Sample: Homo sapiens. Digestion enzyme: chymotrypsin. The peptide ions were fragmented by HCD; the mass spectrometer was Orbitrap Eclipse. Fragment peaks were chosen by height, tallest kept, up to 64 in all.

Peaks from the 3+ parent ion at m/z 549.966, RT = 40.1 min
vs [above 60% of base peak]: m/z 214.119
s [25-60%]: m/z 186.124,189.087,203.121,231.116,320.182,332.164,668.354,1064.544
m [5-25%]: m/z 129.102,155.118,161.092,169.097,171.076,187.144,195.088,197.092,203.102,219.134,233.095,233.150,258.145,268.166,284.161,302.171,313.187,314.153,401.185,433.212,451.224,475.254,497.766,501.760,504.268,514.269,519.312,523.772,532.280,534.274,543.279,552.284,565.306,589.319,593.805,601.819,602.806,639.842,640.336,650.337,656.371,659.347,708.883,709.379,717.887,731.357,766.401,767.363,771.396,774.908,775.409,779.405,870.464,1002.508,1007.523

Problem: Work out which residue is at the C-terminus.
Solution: Leucine or isoleucine, i.e. L/I.

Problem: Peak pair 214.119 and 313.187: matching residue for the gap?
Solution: Taking the difference yields 99.068, in agreement with valine (V), residue mass 99.068.

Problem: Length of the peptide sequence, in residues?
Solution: 16 amino acid residues.

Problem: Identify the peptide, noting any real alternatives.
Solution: VNVGTIGHVDHGKTTL (confidence 0.99)

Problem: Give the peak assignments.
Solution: 186.124 is a2; 195.088 is internal GH; 197.092 is b2-NH3; 203.102 is internal TT; 214.119 is b2; 233.150 is y2; 258.145 is internal VGT; 313.187 is b3; 504.268 is y9²⁺; 519.312 is y5; 523.772 is y10-H2O²⁺; 589.319 is y11²⁺; 593.805 is b12²⁺; 639.842 is y12²⁺; 656.371 is y6; 659.347 is y13-H2O²⁺; 668.354 is y13²⁺; 708.883 is y14-H2O²⁺; 709.379 is y14-NH3²⁺; 717.887 is y14²⁺; 766.401 is y15-NH3²⁺; 771.396 is y7; 774.908 is y15²⁺; 775.409 is y15²⁺+i; 870.464 is y8; 1007.523 is y9; 1064.544 is y10

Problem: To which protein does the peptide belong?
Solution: Elongation factor Tu, mitochondrial (TUFM, P49411), residues 61 to 76.

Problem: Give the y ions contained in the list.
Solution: y2, y5, y6, y7, y8, y9, y10, y11, y12, y13, y14 and y15.